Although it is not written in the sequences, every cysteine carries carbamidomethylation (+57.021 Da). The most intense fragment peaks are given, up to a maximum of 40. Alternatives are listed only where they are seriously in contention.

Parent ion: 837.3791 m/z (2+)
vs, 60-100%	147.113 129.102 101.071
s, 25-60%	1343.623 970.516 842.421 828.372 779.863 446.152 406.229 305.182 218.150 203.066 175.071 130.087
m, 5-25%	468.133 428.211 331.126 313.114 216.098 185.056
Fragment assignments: 147.11 = y_1; 129.10 = y_1-H2O; 101.07 = imm Q; 218.15 = y_2; 130.09 = y_1-NH3; 305.18 = y_3; 828.37 = prec-H2O^2; 842.42 = y_8; 406.23 = y_4; 175.07 = a_2; 779.86 = y_14^2; 1343.62 = y_12; 970.52 = y_9; 446.15 = b_4; 203.07 = b_2; 185.06 = b_2-H2O; 313.11 = b_3-H2O; 331.13 = b_3; 216.10 = int SQ
Putative IDs:
#1 DSQDEEKTEALTSAK with a sodium ion in place of a proton (+21.982 Da); the site is not settled (probable, 90%)
Observed mass: 1672.744 Da

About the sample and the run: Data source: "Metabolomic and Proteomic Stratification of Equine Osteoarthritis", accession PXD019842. The sample material stems from Equus caballus. The sample: material: synovial fluid; extract: native (no depletion). The proteins had been digested by trypsin. The instrument in this experiment was Q Exactive.